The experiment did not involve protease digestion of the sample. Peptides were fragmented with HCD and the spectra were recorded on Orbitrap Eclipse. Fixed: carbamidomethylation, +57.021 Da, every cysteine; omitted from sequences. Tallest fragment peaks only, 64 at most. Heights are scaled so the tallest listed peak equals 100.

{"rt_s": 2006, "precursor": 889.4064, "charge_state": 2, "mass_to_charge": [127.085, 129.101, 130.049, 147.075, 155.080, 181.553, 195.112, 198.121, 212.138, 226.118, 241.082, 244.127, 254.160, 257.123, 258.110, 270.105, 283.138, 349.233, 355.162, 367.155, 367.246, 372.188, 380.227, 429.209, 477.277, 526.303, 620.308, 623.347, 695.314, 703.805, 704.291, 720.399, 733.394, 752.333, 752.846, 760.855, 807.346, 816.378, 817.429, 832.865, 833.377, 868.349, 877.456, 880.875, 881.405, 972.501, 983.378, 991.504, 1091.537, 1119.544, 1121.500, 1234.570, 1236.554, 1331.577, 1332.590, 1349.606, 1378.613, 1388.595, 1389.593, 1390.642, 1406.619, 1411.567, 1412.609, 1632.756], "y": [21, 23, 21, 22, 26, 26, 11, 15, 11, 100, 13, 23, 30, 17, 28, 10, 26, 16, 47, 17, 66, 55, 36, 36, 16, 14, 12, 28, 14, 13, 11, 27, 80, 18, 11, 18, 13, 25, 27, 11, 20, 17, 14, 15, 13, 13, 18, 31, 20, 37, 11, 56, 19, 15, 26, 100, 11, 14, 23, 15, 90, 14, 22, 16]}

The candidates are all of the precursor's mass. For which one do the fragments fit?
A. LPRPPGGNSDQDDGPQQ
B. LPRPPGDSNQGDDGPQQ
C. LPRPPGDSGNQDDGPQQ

Option C: LPRPPGDSGNQDDGPQQ. The matched b and y ions number 14 for A, 14 for B and 16 for C.

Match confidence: 99%
Matched peaks:
b13: 1349.606
internal-PQ: 226.118
b14: 1406.619
b7: 733.394
b3: 367.246
b12: 1234.570
y3: 372.188
y3-NH3: 355.162
b11: 1119.544
y4: 429.209
b10: 991.504
internal-PR: 254.160
y2-NH3: 258.110
internal-GPQ: 283.138
internal-PG: 155.080
b13-NH3: 1332.590
b16++: 816.378
b14-NH3: 1389.593
y1: 147.075
internal-PG-CO: 127.085
y1-NH3: 130.049
b15++: 752.333
y2-H2O: 257.123
b3-H2O: 349.233
b13-H2O: 1331.577
b14-H2O: 1388.595
b9: 877.456
y14: 1411.567
b14-NH3++: 695.314
b14++: 703.805
y16++: 832.865
internal-PP: 195.112